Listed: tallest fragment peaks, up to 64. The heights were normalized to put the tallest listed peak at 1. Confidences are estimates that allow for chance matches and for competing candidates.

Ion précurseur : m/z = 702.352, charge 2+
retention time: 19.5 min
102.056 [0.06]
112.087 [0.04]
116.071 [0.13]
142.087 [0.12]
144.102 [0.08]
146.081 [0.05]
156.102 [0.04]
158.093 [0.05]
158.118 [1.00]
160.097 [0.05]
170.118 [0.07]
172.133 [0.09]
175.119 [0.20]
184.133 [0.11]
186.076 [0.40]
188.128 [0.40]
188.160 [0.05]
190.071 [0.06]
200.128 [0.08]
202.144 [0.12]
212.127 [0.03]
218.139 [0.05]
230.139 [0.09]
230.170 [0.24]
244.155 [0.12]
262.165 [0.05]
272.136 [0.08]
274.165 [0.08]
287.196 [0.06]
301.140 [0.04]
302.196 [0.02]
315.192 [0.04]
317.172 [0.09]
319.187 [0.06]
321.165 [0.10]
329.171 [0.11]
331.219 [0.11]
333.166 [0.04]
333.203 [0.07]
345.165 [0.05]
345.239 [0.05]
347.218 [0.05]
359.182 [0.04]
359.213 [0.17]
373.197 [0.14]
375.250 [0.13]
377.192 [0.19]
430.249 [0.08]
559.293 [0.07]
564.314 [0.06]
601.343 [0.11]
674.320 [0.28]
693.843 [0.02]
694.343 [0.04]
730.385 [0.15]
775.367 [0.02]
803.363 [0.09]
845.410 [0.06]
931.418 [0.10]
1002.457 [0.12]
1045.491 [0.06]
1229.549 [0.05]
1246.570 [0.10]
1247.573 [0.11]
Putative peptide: [+229.1629]-EAEDEQAINR
Certainty: 0.99
Formula: C54[13C]4H95N16[15N]O23; Calculated mass: 1402.6891 Da; Share of listed intensity explained: 30%; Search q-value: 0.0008; From protein: HEAT repeat-containing protein 1 (Heatr1, G3X9B1); Position in protein: 1657-1666; Taxon: Mus musculus; Observed mass: 1402.689 Da
Identified fragments:
102.056 [0.06] = imm. E
112.087 [0.04] = imm. R-NH3
116.071 [0.13] = n/a
142.087 [0.12] = n/a
144.102 [0.08] = n/a
146.081 [0.05] = n/a
156.102 [0.04] = n/a
158.093 [0.05] = y1-NH3
158.118 [1.00] = n/a
160.097 [0.05] = n/a
170.118 [0.07] = n/a
172.133 [0.09] = n/a
175.119 [0.20] = y1
184.133 [0.11] = n/a
186.076 [0.40] = n/a
188.128 [0.40] = n/a
188.160 [0.05] = n/a
190.071 [0.06] = n/a
200.128 [0.08] = n/a
202.144 [0.12] = n/a
212.127 [0.03] = n/a
218.139 [0.05] = n/a
230.139 [0.09] = n/a
230.170 [0.24] = whole tag
244.155 [0.12] = n/a
262.165 [0.05] = n/a
272.136 [0.08] = y2-NH3
274.165 [0.08] = n/a
287.196 [0.06] = n/a
301.140 [0.04] = n/a
302.196 [0.02] = n/a
315.192 [0.04] = n/a
317.172 [0.09] = n/a
319.187 [0.06] = n/a
321.165 [0.10] = n/a
329.171 [0.11] = n/a
331.219 [0.11] = a1
333.166 [0.04] = n/a
333.203 [0.07] = n/a
345.165 [0.05] = n/a
345.239 [0.05] = n/a
347.218 [0.05] = n/a
359.182 [0.04] = n/a
359.213 [0.17] = b1
373.197 [0.14] = n/a
375.250 [0.13] = n/a
377.192 [0.19] = n/a
430.249 [0.08] = b2
559.293 [0.07] = b3
564.314 [0.06] = n/a
601.343 [0.11] = y5
674.320 [0.28] = b4
693.843 [0.02] = prec-NH3^2
694.343 [0.04] = n/a
730.385 [0.15] = y6
775.367 [0.02] = a5
803.363 [0.09] = b5
845.410 [0.06] = y7
931.418 [0.10] = b6
1002.457 [0.12] = b7
1045.491 [0.06] = y9
1229.549 [0.05] = n/a
1246.570 [0.10] = n/a
1247.573 [0.11] = n/a

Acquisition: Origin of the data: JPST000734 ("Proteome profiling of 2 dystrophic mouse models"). The sample under study is from Mus musculus. Recorded for this sample: strain: C57BL/6 background; material: tibialis anterior muscle; health: mixed: healthy and Duchenne muscular dystrophy models; multiplexed genotypes: wild type, mdx, mdx52 (3 mice each); fraction: IEF fraction 13. Proteins were subjected to digestion with trypsin. Instrument: Q Exactive; fragmentation: HCD.